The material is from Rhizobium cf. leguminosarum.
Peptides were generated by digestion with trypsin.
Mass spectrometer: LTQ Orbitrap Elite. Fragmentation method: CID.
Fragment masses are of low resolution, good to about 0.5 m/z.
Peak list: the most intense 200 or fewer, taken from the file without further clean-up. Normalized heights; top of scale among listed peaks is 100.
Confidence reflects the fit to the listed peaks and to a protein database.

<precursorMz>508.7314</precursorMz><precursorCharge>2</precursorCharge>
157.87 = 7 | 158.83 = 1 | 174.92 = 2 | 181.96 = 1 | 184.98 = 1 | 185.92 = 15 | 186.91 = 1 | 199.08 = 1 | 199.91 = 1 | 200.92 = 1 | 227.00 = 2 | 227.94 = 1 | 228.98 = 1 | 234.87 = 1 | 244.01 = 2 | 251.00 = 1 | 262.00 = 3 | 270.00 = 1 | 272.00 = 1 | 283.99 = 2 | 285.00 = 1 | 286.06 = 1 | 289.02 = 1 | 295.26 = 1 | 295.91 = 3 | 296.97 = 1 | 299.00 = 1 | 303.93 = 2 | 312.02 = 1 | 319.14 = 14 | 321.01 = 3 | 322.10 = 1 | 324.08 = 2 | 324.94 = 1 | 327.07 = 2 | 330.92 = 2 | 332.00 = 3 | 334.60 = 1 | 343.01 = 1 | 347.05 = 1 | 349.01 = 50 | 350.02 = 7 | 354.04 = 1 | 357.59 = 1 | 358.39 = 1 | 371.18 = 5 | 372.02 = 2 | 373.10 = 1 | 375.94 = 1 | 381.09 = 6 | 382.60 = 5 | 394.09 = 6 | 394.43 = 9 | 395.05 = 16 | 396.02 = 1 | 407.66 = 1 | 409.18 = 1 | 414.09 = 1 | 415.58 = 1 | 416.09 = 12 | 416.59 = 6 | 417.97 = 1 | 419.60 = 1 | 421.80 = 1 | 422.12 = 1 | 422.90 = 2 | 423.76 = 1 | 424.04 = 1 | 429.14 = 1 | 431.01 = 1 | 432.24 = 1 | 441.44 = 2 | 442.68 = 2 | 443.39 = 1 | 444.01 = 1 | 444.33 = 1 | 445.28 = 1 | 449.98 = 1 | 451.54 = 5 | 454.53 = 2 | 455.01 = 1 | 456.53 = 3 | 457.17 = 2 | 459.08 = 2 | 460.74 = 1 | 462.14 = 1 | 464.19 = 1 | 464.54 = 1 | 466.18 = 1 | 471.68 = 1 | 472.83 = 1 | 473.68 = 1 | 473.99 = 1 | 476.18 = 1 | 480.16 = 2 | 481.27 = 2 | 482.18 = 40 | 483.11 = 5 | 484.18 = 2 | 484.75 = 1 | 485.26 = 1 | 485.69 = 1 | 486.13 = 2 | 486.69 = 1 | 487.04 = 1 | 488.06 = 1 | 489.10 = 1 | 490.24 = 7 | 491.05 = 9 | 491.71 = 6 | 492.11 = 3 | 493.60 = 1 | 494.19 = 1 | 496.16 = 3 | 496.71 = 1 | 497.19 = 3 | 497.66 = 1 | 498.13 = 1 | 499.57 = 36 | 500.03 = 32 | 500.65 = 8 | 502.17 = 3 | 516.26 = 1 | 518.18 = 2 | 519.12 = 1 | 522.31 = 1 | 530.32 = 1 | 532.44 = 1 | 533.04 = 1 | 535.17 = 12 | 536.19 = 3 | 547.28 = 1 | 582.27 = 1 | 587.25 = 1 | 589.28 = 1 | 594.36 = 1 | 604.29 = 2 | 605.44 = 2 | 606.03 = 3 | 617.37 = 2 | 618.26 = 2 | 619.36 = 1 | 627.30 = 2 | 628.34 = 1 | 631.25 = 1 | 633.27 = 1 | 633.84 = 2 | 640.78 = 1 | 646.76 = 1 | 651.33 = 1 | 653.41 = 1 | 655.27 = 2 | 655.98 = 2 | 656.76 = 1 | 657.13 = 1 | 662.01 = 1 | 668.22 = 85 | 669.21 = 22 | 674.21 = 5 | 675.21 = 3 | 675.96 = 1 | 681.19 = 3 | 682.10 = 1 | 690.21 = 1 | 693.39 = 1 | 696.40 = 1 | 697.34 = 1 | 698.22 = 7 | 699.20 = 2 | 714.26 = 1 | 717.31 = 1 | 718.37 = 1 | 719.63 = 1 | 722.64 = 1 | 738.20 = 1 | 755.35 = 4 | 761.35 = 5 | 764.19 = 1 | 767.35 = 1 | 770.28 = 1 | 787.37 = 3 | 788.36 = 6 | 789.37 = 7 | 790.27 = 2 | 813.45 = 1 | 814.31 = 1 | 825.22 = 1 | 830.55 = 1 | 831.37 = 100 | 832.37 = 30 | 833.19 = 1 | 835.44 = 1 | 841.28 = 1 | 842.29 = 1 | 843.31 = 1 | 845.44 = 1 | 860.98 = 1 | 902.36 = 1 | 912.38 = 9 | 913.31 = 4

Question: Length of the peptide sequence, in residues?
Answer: Residue count: 8.

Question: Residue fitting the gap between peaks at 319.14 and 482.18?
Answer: The gap is 163.04, which matches tyrosine (Y), residue mass 163.06.

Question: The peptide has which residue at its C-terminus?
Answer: R, arginine.

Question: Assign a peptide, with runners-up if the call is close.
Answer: NAYWYGSR (prob. 99%)

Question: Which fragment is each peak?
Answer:
262.00 → y2
319.14 → y3
482.18 → y4
668.22 → y5
831.37 → y6
416.09 → y6^2
185.92 → b2
349.01 → b3
535.17 → b4
698.22 → b5
755.35 → b6
332.00 → b3-NH3
681.19 → b5-NH3
321.01 → a3
499.57 → precursor-H2O^2
350.02 → b3 isotope
483.11 → y4 isotope
536.19 → b4 isotope
669.21 → y5 isotope
682.10 → b5-NH3 isotope
699.20 → b5 isotope
832.37 → y6 isotope

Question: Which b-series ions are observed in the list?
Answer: b2, b3, b4, b5 and b6.

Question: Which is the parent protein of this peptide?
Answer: Homospermidine synthase (A4U53_05315, A0A179BGB9, Rhizobium leguminosarum), residues 380 to 387; number of other genes with the same peptide: 18.

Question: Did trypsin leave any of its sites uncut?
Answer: The peptide contains none.

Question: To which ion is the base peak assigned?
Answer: The identity of the m/z 831.37 peak is y6: the last 6 residues (YWYGSR), charge 1+.